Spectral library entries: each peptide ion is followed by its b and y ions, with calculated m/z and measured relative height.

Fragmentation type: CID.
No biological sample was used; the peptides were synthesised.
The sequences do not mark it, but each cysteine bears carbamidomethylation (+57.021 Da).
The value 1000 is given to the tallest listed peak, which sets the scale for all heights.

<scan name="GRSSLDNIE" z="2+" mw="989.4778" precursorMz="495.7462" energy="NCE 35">
<mz_values>148.060 214.130 261.145 365.678 375.187 388.194 422.220 467.235 501.278 616.305 730.348 777.362 843.432</mz_values>
<intensity_values>190 20 130 50 50 20 850 570 40 90 280 20 1000</intensity_values>
<annotation>"y1" "b2" "y2" "b7^2" "y3" "b4" "b8^2" "y8^2" "b5" "b6" "b7" "y7" "b8"</annotation>
</scan>

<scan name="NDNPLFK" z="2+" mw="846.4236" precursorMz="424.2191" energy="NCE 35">
<mz_values>147.113 230.077 252.663 294.181 309.684 344.120 367.198 407.265 441.173 504.318 554.257 618.361 701.325 733.388</mz_values>
<intensity_values>270 480 20 310 90 350 190 1000 30 640 140 800 280 300</intensity_values>
<annotation>"y1" "b2" "y4^2" "y2" "y5^2" "b3" "y6^2" "y3" "b4" "y4" "b5" "y5" "b6" "y6"</annotation>
</scan>

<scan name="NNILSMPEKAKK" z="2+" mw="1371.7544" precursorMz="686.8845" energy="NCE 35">
<mz_values>229.093 275.208 342.177 346.245 455.261 459.758 474.340 514.266 516.299 542.293 549.784 572.842 603.382 613.832 629.863 673.334 700.435 831.476 899.429 918.508 1027.524 1031.592 1098.561 1144.676 1226.656</mz_values>
<intensity_values>280 50 670 50 100 20 130 50 40 220 10 300 30 80 80 60 520 290 20 1000 20 970 200 120 330</intensity_values>
<annotation>"b2" "y2" "b3" "y3" "b4" "y8^2" "y4" "b9^2" "y9^2" "b5" "b10^2" "y10^2" "y5" "b11^2" "y11^2" "b6" "y6" "y7" "b8" "y8" "b9" "y9" "b10" "y10" "b11"</annotation>
</scan>

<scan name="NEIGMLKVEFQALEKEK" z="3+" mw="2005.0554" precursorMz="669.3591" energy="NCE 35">
<mz_values>244.093 357.177 404.250 414.198 496.774 533.293 561.295 581.302 610.830 646.377 658.323 717.414 731.419 796.939 801.913 825.450 845.473 881.992 930.482 946.514 992.541 1014.529</mz_values>
<intensity_values>80 80 30 20 40 20 20 10 30 50 70 40 60 70 20 890 10 1000 40 30 10 20</intensity_values>
<annotation>"b2" "b3" "y3" "b4" "y8^2" "y4" "y9^2" "b10^2" "y10^2" "y5" "b6" "y6" "y12^2" "y13^2" "b14^2" "y14^2" "y7" "y15^2" "b16^2" "y16^2" "y8" "b9"</annotation>
</scan>

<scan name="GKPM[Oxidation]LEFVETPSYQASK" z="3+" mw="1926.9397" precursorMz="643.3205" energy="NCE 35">
<mz_values>186.124 234.145 305.182 390.698 410.207 433.241 441.222 459.741 505.743 524.263 543.296 555.277 574.786 596.304 623.313 628.812 666.829 672.339 683.336 748.361 780.389 812.390 819.407 847.908 871.919 881.436 891.424 918.475 1010.479 1047.518 1148.566</mz_values>
<intensity_values>50 30 40 580 10 60 270 100 50 200 30 20 640 50 40 60 20 40 100 10 1000 40 80 30 30 190 70 180 120 150 160</intensity_values>
<annotation>"b2" "y2" "y3" "y7^2" "b7^2" "y4" "y8^2" "b8^2" "y9^2" "b9^2" "b5" "y10^2" "b10^2" "y5" "b11^2" "y11^2" "b12^2" "b6" "y6" "b13^2" "y7" "b14^2" "b7" "b15^2" "y15^2" "y8" "b16^2" "b8" "y9" "b9" "b10"</annotation>
</scan>

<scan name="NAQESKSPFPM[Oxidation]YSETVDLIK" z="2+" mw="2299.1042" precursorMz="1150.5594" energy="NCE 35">
<mz_values>373.281 443.188 488.308 530.221 587.376 656.329 658.315 688.424 729.863 745.348 778.389 817.467 857.375 885.953 904.499 906.909 929.469 964.423 989.469 993.990 1020.965 1058.019 1067.562 1077.507 1086.521 1093.538 1233.557 1311.650 1396.620 1458.719 1555.771 1612.695 1642.803 1812.811 1857.930 1927.838</mz_values>
<intensity_values>211 211 158 211 105 53 263 158 158 895 53 105 53 105 211 105 526 105 631 158 211 105 158 211 105 105 105 842 158 105 1000 53 895 105 53 158</intensity_values>
<annotation>"y3" "b4" "y4" "b5" "y5" "y11^2" "b6" "y6" "y12^2" "b7" "y13^2" "y7" "b15^2" "y15^2" "y8" "b16^2" "y16^2" "b17^2" "b9" "y17^2" "b18^2" "y18^2" "y9" "b19^2" "b10" "y19^2" "b11" "y11" "b12" "y12" "y13" "b14" "y14" "b16" "y16" "b17"</annotation>
</scan>

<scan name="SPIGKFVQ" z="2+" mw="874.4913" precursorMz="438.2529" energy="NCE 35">
<mz_values>147.076 185.092 246.145 261.158 298.176 346.211 355.198 365.218 393.213 394.737 483.293 521.308 578.330 630.361 691.414 729.429</mz_values>
<intensity_values>180 190 50 20 210 440 40 30 80 870 40 70 1000 70 570 480</intensity_values>
<annotation>"y1" "b2" "y2" "y4^2" "b3" "y6^2" "b4" "b7^2" "y3" "y7^2" "b5" "y4" "y5" "b6" "y6" "b7"</annotation>
</scan>

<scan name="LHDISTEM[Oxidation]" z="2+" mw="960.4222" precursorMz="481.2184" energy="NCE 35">
<mz_values>166.053 251.150 295.096 334.174 366.177 396.144 398.695 424.676 566.293 596.260 667.341 711.287 796.384</mz_values>
<intensity_values>560 70 120 10 190 160 120 70 160 10 160 50 1000</intensity_values>
<annotation>"y1" "b2" "y2" "b6^2" "b3" "y3" "b7^2" "y7^2" "b5" "y5" "b6" "y6" "b7"</annotation>
</scan>

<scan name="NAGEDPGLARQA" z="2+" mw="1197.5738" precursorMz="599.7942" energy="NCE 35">
<mz_values>186.087 218.114 243.109 356.709 372.151 374.215 414.222 445.252 478.743 487.178 491.241 507.254 542.773 555.270 558.336 584.231 615.357 641.253 712.410 754.337 825.374 827.437 956.480 981.475 1013.501</mz_values>
<intensity_values>60 20 40 30 120 160 30 280 20 560 30 190 170 210 70 100 30 30 1000 120 210 330 80 90 260</intensity_values>
<annotation>"b2" "y2" "b3" "y7^2" "b4" "y3" "y8^2" "y4" "y9^2" "b5" "b10^2" "y10^2" "y11^2" "b11^2" "y5" "b6" "y6" "b7" "y7" "b8" "b9" "y8" "y9" "b10" "y10"</annotation>
</scan>

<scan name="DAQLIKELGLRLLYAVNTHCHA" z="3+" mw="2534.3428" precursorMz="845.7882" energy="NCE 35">
<mz_values>313.129 315.130 370.151 387.145 419.685 428.214 455.203 456.263 484.774 524.203 536.735 541.298 593.277 619.367 625.251 649.819 669.393 675.909 727.870 732.451 739.294 784.412 798.436 812.922 813.983 838.362 849.501 869.464 899.035 909.400 911.520 933.986 956.057 968.541 998.033 1006.581 1054.575 1072.463 1075.110 1081.625 1111.117 1155.125 1175.147 1185.547 1210.665 1223.655 1237.726 1298.631 1350.810 1454.732 1463.894</mz_values>
<intensity_values>30 140 30 90 20 210 20 70 20 90 20 120 20 90 100 30 40 70 130 210 250 150 170 190 290 30 30 300 110 150 110 430 80 50 1000 100 670 220 180 50 360 530 110 50 20 30 80 40 20 40 20</intensity_values>
<annotation>"y5^2" "b3" "y6^2" "y3" "y7^2" "b4" "y8^2" "b8^2" "b9^2" "y4" "y9^2" "b5" "y10^2" "b11^2" "y5" "y11^2" "b6" "b12^2" "y12^2" "b13^2" "y6" "y13^2" "b7" "y14^2" "b14^2" "y7" "b15^2" "y15^2" "b16^2" "y8" "b8" "y16^2" "b17^2" "b9" "y17^2" "b18^2" "y18^2" "y9" "b19^2" "b10" "y19^2" "b20^2" "y20^2" "y10" "y21^2" "b21^2" "b11" "y11" "b12" "y12" "b13"</annotation>
</scan>

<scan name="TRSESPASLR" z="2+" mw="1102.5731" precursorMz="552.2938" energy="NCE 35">
<mz_values>175.119 258.156 272.166 288.203 329.661 345.188 365.180 375.235 408.696 446.272 465.238 474.231 501.770 543.325 561.263 630.357 658.315 729.353 759.400 816.385 846.432 929.469</mz_values>
<intensity_values>60 80 10 70 20 30 20 30 20 50 20 190 50 1000 50 320 20 90 50 90 310 150</intensity_values>
<annotation>"y1" "b2" "y5^2" "y2" "b6^2" "b3" "b7^2" "y3" "b8^2" "y4" "b9^2" "b4" "y9^2" "y5" "b5" "y6" "b6" "b7" "y7" "b8" "y8" "b9"</annotation>
</scan>

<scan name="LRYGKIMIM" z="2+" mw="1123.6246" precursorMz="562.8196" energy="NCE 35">
<mz_values>245.642 263.142 270.192 318.185 366.232 394.183 428.227 431.752 433.256 488.294 490.277 506.278 507.267 618.372 635.362 731.456 855.447 862.497 975.581</mz_values>
<intensity_values>148 170 102 23 102 102 11 227 45 1000 80 34 80 227 34 420 34 386 45</intensity_values>
<annotation>"b4^2" "y2" "b2" "y5^2" "b6^2" "y3" "y7^2" "b7^2" "b3" "b8^2" "b4" "y8^2" "y4" "b5" "y5" "b6" "y7" "b7" "b8"</annotation>
</scan>

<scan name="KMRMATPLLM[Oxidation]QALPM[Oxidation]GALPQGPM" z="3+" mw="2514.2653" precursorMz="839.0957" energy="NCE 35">
<mz_values>247.111 304.133 465.257 521.799 529.244 595.316 618.321 642.328 659.346 694.864 719.369 751.406 770.387 816.422 873.450 929.506 937.480 994.022 1014.475 1042.590 1106.577 1127.559 1128.572 1135.088 1183.614 1326.654</mz_values>
<intensity_values>20 30 20 30 250 40 20 40 30 70 60 370 10 10 20 10 90 1000 160 30 450 80 30 510 30 20</intensity_values>
<annotation>"y2" "y3" "b8^2" "b9^2" "y5" "b10^2" "b5" "y6" "b11^2" "b12^2" "b6" "b13^2" "y8" "b7" "b15^2" "b8" "b17^2" "b18^2" "y10" "b9" "b20^2" "y11" "y21^2" "b21^2" "b22^2" "y13"</annotation>
</scan>